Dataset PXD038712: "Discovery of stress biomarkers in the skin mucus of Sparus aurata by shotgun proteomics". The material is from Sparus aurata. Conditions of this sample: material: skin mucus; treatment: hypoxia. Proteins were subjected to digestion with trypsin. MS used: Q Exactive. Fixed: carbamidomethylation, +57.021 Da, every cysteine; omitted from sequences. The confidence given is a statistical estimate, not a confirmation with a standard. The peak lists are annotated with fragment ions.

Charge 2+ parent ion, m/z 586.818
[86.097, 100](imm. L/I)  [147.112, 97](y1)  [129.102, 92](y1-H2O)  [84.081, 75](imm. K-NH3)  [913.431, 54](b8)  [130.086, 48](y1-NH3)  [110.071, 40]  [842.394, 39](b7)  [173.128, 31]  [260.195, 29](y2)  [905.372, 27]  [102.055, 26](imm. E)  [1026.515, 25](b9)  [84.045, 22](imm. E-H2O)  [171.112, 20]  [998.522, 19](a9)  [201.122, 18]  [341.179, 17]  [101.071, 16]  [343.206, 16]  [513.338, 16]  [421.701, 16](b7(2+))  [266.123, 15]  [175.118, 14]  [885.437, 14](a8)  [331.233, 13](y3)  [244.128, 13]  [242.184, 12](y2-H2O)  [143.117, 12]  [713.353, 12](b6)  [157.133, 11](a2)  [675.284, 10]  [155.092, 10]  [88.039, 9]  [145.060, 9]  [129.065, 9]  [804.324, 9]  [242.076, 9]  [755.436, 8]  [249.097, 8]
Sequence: ALREENEALK (90%)
Modifications: none | Formula: C49H85N15O18 | Matched intensity: 68% | Cleavages seen: 4 of 9 | Source protein: Kinectin 1 (KTN1, A0A671USX8) | Location: 758-767 | Residues whose order the peaks leave open: A1-N6
Probably co-isolated: VAVTEGCDPAR, charge 2, m/z 587.78; its peaks: b2 171.11, y1 175.12, y3 343.21, y6 675.28, y7 804.32, y8 905.37